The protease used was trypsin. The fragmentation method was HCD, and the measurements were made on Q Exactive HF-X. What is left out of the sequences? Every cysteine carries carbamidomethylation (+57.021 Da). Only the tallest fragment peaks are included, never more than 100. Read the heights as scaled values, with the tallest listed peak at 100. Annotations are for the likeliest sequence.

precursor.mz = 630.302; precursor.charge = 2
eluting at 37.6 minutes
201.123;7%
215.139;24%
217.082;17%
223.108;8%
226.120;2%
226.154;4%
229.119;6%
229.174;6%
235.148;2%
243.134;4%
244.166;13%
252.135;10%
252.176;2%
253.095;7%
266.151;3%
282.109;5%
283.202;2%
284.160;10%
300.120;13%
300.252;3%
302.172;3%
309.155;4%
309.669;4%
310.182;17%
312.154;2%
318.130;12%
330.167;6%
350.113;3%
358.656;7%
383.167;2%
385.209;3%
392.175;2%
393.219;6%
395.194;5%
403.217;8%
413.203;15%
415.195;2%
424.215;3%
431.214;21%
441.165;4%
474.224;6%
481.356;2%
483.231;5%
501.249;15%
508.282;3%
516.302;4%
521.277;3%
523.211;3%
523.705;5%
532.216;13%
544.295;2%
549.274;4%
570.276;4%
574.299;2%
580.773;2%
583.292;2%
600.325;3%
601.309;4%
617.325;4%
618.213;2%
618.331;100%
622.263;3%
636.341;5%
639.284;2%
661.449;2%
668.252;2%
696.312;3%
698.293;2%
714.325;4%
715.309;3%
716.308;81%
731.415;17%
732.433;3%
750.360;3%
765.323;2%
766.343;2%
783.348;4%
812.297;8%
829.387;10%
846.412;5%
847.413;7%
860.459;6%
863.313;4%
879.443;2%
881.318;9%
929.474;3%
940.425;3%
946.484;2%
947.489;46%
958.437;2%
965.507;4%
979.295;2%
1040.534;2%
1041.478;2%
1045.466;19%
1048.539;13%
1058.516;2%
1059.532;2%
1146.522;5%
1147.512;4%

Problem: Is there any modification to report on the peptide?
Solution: Yes, it has phosphorylation on T8 and a heavy SILAC label on R10.

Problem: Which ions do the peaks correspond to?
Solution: 310.18 (y2) | 716.31 (y5) | 358.66 (y5 2+) | 829.39 (y6) | 415.20 (y6 2+) | 958.44 (y7) | 1045.47 (y8) | 1146.52 (y9) | 215.14 (b2) | 302.17 (b3) | 431.21 (b4) | 544.30 (b5) | 393.22 (y3-H3PO4) | 521.28 (y4-H3PO4) | 618.33 (y5-H3PO4) | 698.29 (y5-H2O) | 309.67 (y5-H3PO4 2+) | 731.42 (y6-H3PO4) | 860.46 (y7-H3PO4) | 940.43 (y7-H2O) | 947.49 (y8-H3PO4) | 1048.54 (y9-H3PO4) | 284.16 (b3-H2O) | 413.20 (b4-H2O) | 403.22 (a4) | 516.30 (a5) | 217.08 (internal SE) | 226.12 (internal PQ) | 243.13 (internal EI) | 300.12 (internal TSE-H2O) | 312.15 (internal SEI-H2O) | 318.13 (internal TSE) | 330.17 (internal SEI)

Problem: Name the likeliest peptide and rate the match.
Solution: ITSEIPQT[+79.9663]ER[+6.0201]
Estimated confidence: 0.99

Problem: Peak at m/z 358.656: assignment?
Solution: m/z 358.656 is identified as y5 2+, representing the last 5 residues (PQTER), charge 2+.

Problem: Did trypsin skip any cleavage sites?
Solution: No.

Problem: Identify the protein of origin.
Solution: SAP domain-containing ribonucleoprotein (SARNP, P82979), residues 93 to 102.

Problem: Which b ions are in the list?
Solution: b2, b3, b4 and b5.